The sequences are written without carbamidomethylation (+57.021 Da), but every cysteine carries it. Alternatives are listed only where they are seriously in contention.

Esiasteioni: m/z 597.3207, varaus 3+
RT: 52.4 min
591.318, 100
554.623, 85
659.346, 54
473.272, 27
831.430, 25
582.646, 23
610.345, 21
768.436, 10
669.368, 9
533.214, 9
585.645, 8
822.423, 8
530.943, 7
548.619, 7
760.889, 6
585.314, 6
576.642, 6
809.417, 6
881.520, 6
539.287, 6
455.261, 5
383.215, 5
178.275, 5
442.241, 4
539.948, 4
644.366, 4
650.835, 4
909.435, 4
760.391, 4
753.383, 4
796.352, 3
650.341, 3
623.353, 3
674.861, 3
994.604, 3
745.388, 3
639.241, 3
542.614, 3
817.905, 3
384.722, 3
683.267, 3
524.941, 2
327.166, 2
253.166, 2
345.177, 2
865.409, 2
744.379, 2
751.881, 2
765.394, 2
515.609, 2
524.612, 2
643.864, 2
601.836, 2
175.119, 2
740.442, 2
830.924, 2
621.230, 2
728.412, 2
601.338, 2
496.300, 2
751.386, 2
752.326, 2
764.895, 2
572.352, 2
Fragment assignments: 473.272 = y5, 683.267 = y7 +GD(+37.95), 796.352 = y8 +L, 909.435 = y9 +L, 674.861 = y13²⁺, 760.889 = y15²⁺ +GD, 442.241 = b4, 669.368 = b6 +IN, 768.436 = b7 +V, 384.722 = b7²⁺, 881.520 = b8 +L, 994.604 = b9 +L, 659.346 = b12²⁺ +LGD(+37.95), 822.423 = b16²⁺, 455.261 = y5-H2O, 751.881 = y15-H2O²⁺, 253.166 = b2-NH3, 650.341 = b12-H2O²⁺, 650.835 = b12-NH3²⁺, 740.442 = a7, 591.318 = precursor-H2O³⁺, 327.166 = internal-PGTA
Call: LRGDINVLLLGDPGTAK, carrying a calcium ion in place of two protons (+37.947 Da) at an undetermined site
Assignment confidence: 45%
Other contenders: IRGDINVLLLGDPGTAK with a calcium ion in place of two protons (+37.947 Da); the site is not settled (confidence 45%)
Leucine and isoleucine cannot be told apart here.
Precursor neutral mass: 1788.940 Da

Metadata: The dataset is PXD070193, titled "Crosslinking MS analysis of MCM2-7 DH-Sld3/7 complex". In terms of species, the sample is from Saccharomyces cerevisiae. Experimental condition: run type: fraction series; material: purified MCM2-7 double hexamer-Sld3/Sld7 protein complex; treatment: BS3 crosslinking; dose: 5 mM BS3; extract: tryptic peptides, size exclusion enriched crosslinked peptides; fraction: SEC fraction 8. enzyme=trypsin. MS used: Orbitrap Fusion Lumos.